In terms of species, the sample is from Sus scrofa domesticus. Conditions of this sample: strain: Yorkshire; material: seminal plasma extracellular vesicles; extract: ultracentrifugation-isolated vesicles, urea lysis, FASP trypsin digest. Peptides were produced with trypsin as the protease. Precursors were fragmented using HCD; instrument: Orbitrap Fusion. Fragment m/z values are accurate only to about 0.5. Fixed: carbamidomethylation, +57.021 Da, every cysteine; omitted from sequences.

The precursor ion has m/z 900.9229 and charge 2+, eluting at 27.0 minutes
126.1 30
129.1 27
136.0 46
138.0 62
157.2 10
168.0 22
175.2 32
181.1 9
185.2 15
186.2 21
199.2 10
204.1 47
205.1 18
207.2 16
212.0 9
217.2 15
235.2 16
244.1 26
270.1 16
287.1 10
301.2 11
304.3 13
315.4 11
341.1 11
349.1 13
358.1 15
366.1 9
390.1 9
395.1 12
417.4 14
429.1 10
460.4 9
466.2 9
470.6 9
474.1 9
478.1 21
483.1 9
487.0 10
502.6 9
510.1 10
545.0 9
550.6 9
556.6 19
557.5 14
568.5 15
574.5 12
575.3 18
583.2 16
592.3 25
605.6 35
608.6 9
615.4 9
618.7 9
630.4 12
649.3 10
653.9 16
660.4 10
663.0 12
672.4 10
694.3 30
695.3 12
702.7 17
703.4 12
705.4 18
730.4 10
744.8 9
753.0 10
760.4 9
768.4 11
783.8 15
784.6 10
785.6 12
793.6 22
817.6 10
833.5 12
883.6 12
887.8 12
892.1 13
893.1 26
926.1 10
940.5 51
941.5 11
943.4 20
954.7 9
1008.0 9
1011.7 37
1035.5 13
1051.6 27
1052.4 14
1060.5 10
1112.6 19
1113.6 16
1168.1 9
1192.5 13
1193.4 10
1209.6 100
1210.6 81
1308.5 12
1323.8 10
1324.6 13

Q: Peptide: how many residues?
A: Number of residues: 15.

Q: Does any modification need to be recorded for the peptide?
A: No, none to report.

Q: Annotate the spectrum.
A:
* 175.2 = y1+
* 417.4 = y3+
* 694.3 = y5+
* 940.5 = y7+
* 1112.6 = y9+
* 1209.6 = y10+
* 605.6 = y10++
* 1323.8 = y11+
* 235.2 = b2+
* 349.1 = b3+
* 478.1 = b4+
* 592.3 = b5+
* 217.2 = b2-H2O+
* 575.3 = b5-NH3+
* 892.1 = parent-H2O++
* 695.3 = y5+ 13C
* 941.5 = y7+ 13C
* 1113.6 = y9+ 13C
* 1210.6 = y10+ 13C

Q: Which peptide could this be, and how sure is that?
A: YANENPGDFVNYNKR
Match probability: 0.99
Next best: nothing close

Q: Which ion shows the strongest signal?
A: That's y10+ at m/z 1209.6, in other words the last 10 residues (PGDFVNYNKR), charge 1+.